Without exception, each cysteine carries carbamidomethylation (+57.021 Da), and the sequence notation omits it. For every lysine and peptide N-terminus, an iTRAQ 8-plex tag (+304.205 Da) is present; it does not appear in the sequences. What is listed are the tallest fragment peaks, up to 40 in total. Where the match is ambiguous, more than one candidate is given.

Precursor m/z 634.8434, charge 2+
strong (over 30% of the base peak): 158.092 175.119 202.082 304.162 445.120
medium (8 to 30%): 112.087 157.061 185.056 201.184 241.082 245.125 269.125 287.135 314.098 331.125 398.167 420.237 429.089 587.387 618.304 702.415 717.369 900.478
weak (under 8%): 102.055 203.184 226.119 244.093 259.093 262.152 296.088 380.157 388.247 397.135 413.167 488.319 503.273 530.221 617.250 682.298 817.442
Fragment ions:
ion	m/z
y1	175.119
y2	262.152
y4	488.319
y5	587.387
y6	702.415
y7	817.442
b3	682.298
y1-17	158.092
y2-17	245.125
b2-64	503.273
b3-64	618.304
b4-64	717.369
R-17 immonium	112.087
Proposed peptide: M[Oxidation]DDVLISR
P(correct): 0.99
Error: -2.1 ppm | Explained intensity: 39% | Cleavages seen: 6 of 7 | Order taken from the database: none

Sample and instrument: The sample originates from Rattus rattus. The sample: material: INS-1E insulinoma cells; strain: INS-1E. Protein cleavage by trypsin. The instrument in this experiment was LTQ Orbitrap Velos; ions were fragmented by HCD.